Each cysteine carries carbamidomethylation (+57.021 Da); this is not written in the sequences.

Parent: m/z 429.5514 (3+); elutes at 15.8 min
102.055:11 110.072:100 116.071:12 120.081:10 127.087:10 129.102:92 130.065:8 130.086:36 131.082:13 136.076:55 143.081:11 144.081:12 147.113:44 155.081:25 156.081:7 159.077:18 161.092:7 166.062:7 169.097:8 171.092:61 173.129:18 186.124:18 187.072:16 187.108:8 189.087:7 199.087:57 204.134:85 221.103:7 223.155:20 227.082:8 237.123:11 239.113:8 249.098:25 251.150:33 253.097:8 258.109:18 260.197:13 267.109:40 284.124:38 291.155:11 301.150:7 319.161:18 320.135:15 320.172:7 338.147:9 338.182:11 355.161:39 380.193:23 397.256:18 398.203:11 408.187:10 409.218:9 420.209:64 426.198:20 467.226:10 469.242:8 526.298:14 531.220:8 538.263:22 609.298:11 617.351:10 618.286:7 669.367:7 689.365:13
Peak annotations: {"Imm-E": 102.055, "Imm-H": 110.072, "a2": 127.087, "y1-H2O": 129.102, "y1-NH3": 130.086, "Imm-Y": 136.076, "y1": 147.113, "b2": 155.081, "internal GEA": 258.109, "y2": 260.197, "b3": 284.124, "b4": 355.161, "internal EHI": 380.193, "y3": 397.256, "a5": 398.203, "b5-H2O": 408.187, "b5": 426.198, "y4": 526.298, "internal TYEH": 531.220, "y5": 689.365}
Peptide: PGEAAATYEHIK (secure, 99%)
Modifications: none; Theoretical neutral mass: 1285.6303 Da; Precursor error: +1.6 ppm; Matched intensity: 44%; Cleavages seen: 9 of 11; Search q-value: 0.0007; Measured neutral mass: 1285.632 Da; Specificity: one end was not made by the enzyme; Order taken from the database: P1-G2, A6-T7

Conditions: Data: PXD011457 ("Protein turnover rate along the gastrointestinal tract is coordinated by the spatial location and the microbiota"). The sample derives from Mus musculus. Experimental condition: fraction: SAX fraction pH 3. Digest: trypsin. These are HCD spectra.